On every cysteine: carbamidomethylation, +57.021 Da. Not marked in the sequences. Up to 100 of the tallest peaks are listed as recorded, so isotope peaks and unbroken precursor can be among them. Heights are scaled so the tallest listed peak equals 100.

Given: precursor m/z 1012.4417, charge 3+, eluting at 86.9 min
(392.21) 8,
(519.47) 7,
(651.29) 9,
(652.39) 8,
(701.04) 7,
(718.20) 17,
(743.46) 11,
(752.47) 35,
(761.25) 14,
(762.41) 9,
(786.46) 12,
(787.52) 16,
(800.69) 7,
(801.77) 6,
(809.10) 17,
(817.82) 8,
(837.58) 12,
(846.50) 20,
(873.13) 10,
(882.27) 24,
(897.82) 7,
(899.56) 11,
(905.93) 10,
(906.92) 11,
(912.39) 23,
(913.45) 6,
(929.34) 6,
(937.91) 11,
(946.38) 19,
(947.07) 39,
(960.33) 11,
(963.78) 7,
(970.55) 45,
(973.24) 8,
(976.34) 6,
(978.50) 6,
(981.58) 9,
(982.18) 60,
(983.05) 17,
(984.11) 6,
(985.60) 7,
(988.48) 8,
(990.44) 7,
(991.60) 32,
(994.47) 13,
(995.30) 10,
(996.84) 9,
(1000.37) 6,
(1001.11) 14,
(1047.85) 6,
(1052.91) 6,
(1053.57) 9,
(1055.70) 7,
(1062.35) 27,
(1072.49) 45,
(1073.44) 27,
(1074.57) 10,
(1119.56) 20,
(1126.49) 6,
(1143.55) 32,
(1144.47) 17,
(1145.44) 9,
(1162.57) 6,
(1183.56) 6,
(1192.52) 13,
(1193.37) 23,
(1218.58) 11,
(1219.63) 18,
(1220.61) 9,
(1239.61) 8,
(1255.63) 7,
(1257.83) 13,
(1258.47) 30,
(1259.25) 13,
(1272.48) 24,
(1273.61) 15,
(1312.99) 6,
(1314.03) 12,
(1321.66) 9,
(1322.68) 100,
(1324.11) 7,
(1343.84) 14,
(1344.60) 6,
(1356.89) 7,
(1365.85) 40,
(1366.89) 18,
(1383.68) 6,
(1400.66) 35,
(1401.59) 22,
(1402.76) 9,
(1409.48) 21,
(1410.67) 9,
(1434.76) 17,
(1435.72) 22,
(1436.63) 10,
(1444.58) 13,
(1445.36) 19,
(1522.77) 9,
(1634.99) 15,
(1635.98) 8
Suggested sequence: RGTGGDSGPEEDYLSLGAEACN(deam)FMQSSAK
ID confidence: weak
Lower-ranked matches: RGTGGDSGPEEDYLSLGAEACNFMQSSAK isolated at M+1 (very weak); RGTGGDSGPEEDYLSLGAEACNFMQ(deam)SSAK (very weak)
Annotated peaks for the first candidate:
392.21: y4
651.29: y6
996.84: y18^2+
1321.66: b13
1434.76: b14
718.20: b14^2+
761.25: b15^2+
817.82: b16^2+
846.50: b17^2+
882.27: b18^2+
946.38: b19^2+
982.18: b20^2+
1062.35: b21^2+
1119.56: b22^2+
1193.37: b23^2+
1258.47: b24^2+
1322.68: b25^2+
1365.85: b26^2+
1409.48: b27^2+
1445.36: b28^2+
1255.63: y11-18
1383.68: y13-18
752.47: b15-18^2+
809.10: b16-18^2+
837.58: b17-18^2+
873.13: b18-18^2+
1400.66: b27-18^2+

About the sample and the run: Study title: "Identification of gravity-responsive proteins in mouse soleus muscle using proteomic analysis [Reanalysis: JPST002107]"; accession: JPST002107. Origin (species): Mus musculus. Protein digestion was performed with trypsin. Mass spectrometer LTQ Orbitrap Elite, fragmentation CID. MS2 resolution: low (0.5 m/z tolerance).